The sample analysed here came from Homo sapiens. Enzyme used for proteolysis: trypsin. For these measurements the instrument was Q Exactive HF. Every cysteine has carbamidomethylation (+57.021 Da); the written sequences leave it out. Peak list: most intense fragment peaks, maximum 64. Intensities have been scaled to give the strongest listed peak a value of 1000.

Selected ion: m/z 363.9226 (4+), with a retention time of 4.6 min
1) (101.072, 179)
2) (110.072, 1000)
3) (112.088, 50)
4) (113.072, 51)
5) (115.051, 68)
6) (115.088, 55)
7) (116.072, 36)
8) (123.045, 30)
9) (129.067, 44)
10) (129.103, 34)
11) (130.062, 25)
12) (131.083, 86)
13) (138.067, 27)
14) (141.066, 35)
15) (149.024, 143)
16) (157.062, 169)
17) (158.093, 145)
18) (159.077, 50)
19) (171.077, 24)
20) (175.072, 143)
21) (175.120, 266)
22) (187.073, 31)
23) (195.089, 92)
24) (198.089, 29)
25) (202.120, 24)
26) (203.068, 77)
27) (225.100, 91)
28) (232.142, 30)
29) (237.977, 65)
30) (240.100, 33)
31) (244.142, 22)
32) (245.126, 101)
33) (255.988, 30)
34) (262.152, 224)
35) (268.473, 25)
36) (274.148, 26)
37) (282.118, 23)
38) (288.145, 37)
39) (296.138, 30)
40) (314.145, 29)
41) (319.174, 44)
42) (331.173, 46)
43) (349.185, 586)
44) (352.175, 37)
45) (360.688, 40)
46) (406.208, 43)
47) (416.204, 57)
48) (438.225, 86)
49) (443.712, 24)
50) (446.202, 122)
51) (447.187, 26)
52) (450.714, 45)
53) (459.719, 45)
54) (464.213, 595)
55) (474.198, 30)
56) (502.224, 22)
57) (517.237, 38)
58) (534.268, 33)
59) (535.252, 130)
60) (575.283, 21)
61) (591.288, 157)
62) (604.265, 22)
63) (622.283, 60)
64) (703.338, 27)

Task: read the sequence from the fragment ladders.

Neutral mass 1451.661 Da (precursor m/z 363.9226, 4+).

Start at 19.018 (water plus a proton) and follow the y series from the C-terminus:
y1 175.120: +156.102 = R
y2 262.152: +87.032 = S
y3 349.185: +87.033 = S
y4 464.213: +115.028 = D
y5 535.252: +71.039 = A
y6 622.283: +87.031 = S
From the last y ion to the whole peptide (MH+): 830.39 = a gap of unknown composition

Stepping through the b ions from the N-terminus, beginning from a proton (1.007):
b2 195.089: +194.082 = a gap consistent with G + H
b3 282.118: +87.029 = S
b4 438.225: +156.107 = R
b5 575.283: +137.058 = H
b6 703.338: +128.055 = Q

b 703.338 plus y 622.283 differs from the neutral mass plus two protons by 128.05 = Q

That gives {194.082}SRHQQSADSSR; these steps do not settle the rest.

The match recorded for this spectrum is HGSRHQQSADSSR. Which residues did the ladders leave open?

Gap 194.082 -> HG (194.080)
Whole peptide: calculated 1451.661 Da, measured 1451.661.

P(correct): 0.99
Annotation: 110.07 is immonium H | 464.21 is y4 | 349.19 is y3 | 175.12 is y1 | 262.15 is y2 | 101.07 is immonium Q | 157.06 is int SS-18 | 158.09 is y1-17 | 175.07 is int SS | 535.25 is y5 | 446.20 is y4-18 | 245.13 is y2-17 | 195.09 is b2 | 438.23 is b4 | 131.08 is int SA-28 | 622.28 is y6 | 416.20 is b7(2+) | 112.09 is immonium R-17 | 159.08 is int SA | 331.17 is y3-18 | 459.72 is b8(2+) | 450.71 is b8-18(2+) | 517.24 is y5-18 | 352.18 is b6(2+) | 288.15 is b5(2+) | 141.07 is int SA-18 | 187.07 is int AD | 703.34 is b6 | 447.19 is y4-17 | 282.12 is b3 | 604.27 is y6-18 | 244.14 is y2-18 | 575.28 is b5
Further peaks fit a co-eluting peptide: SDASHGQSGSR (3+), giving 203.07 is b2 | 319.17 is y3 | 406.21 is y4 | 534.27 is y5 | 591.29 is y6